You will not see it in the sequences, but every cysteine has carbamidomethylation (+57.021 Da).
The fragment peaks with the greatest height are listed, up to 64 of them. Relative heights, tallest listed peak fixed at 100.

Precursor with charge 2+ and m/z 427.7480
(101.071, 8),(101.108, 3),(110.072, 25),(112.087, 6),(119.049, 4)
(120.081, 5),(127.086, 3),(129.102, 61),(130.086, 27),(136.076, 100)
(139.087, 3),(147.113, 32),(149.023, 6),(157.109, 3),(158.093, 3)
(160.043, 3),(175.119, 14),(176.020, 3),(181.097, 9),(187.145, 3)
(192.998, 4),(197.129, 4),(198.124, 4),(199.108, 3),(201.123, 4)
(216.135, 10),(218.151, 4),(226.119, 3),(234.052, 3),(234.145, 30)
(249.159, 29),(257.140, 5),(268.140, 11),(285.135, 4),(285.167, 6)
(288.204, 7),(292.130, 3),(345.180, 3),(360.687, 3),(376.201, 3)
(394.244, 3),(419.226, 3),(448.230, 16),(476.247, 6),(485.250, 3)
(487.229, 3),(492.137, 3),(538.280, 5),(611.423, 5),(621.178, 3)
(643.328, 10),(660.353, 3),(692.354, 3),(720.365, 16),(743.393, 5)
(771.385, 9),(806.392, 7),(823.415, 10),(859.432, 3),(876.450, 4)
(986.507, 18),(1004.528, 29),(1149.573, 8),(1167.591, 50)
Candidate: HFGPVVAK
ID confidence: very strong, 98%
Monoisotopic mass: 853.4810 Da
Error: +0.5 ppm
Share of listed intensity explained: 26%
Cleavages seen: 4 of 7
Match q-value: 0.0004
Labelled peaks:
- y_1, 147.113
- y_2, 218.151
- b_2, 285.135
- b_5, 538.280
- y_1-H2O, 129.102
- y_1-NH3, 130.086
- y_2-NH3, 201.123
- a_2, 257.140
- imm K, 101.108
- imm H, 110.072
- imm F, 120.081

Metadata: Proteins were cut into peptides with trypsin. The mass spectrometer used for acquisition was Orbitrap Fusion. The peak lists were processed by MaxQuant, which moves fragments of known charge to their 1+ m/z.